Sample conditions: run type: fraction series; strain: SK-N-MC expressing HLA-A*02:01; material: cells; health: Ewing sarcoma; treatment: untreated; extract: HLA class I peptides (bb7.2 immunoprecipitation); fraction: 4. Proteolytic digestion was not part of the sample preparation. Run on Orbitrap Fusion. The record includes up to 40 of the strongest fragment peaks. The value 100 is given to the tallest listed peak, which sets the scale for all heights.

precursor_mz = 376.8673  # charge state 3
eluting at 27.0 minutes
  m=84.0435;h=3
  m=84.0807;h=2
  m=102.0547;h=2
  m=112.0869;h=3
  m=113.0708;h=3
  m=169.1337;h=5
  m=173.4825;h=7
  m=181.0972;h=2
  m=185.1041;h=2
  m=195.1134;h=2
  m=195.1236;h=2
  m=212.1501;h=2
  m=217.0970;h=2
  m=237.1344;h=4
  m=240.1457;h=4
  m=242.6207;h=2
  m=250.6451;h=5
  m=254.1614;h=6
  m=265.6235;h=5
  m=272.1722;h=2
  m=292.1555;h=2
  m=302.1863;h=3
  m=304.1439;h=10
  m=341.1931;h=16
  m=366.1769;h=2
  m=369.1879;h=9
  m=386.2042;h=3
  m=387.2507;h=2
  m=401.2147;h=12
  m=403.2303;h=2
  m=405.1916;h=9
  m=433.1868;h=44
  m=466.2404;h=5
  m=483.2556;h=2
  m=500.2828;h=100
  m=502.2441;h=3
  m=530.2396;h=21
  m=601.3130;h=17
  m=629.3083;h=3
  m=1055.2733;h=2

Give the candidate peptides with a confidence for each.
RM(ox)EPVPREV (99%)

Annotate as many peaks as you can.
| m/z | ion |
|---|---|
| 403.2303 | y3 |
| 500.2828 | y4 |
| 250.6451 | y4++ |
| 304.1439 | b2 |
| 433.1868 | b3 |
| 217.0970 | b3++ |
| 530.2396 | b4 |
| 265.6235 | b4++ |
| 629.3083 | b5 |
| 386.2042 | y3-NH3 |
| 483.2556 | y4-NH3 |
| 240.1457 | b2-CH4SO |
| 369.1879 | b3-CH4SO |
| 466.2404 | b4-CH4SO |
| 405.1916 | a3 |
| 502.2441 | a4 |
| 601.3130 | a5 |
| 254.1614 | int. PR |
| 84.0435 | immonium E-H2O |
| 102.0547 | immonium E |
| 112.0869 | immonium R-NH3 |

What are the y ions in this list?
y3 and y4.

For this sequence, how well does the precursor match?
Error +3.8 ppm vs. calculated m/z 376.8659.

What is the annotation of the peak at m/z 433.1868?
Identity of m/z 433.1868: b3 - the first 3 residues (RME), charge 1+.

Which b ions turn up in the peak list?
b2, b3, b4 and b5.